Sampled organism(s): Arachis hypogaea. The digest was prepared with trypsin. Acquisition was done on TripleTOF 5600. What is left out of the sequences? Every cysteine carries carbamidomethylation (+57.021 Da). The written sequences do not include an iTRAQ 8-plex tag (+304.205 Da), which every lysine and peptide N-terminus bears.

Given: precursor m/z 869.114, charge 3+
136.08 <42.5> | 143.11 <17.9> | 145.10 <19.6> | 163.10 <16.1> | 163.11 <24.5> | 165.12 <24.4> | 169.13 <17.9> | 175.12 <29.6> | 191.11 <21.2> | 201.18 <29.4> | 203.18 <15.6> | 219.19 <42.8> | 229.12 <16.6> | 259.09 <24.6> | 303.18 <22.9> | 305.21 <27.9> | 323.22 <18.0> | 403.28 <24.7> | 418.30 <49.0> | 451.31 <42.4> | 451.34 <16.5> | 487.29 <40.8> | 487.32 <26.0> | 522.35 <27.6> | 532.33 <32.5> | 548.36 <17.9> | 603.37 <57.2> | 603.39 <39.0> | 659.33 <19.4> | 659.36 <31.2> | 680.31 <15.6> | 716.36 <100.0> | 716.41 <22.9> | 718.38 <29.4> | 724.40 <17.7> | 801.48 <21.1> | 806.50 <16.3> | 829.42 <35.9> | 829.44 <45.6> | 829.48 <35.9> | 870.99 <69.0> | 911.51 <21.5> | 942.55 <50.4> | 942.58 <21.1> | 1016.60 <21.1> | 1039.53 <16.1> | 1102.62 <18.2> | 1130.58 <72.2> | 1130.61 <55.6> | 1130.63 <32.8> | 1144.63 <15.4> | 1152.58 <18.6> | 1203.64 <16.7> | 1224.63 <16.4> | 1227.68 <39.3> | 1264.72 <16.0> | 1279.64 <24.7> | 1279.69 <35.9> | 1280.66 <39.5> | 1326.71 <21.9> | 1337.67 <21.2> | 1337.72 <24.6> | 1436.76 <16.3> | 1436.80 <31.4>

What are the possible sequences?
LNAPTTNNPVSSYLLGGDLQAR [0.99]

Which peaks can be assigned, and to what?
175.12 y1, 487.29 y4, 659.33 y6, 716.36 y7, 829.44 y8, 942.55 y9, 1279.64 y12, 418.30 b1, 532.33 b2, 603.37 b3, 801.48 b5, 1016.60 b7, 1130.61 b8, 1227.68 b9, 1326.71 b10, 229.12 y2-NH3, 1102.62 a8, 136.08 imm Y, 305.21 whole tag

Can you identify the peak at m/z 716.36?
Peak m/z 716.36 -> y7: the last 7 residues (GGDLQAR), charge 1+.

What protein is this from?
G3BP-like protein (Ahy_B09g098279, A0A444XQV4), residues 151 to 172; number of other genes with the same peptide: 1.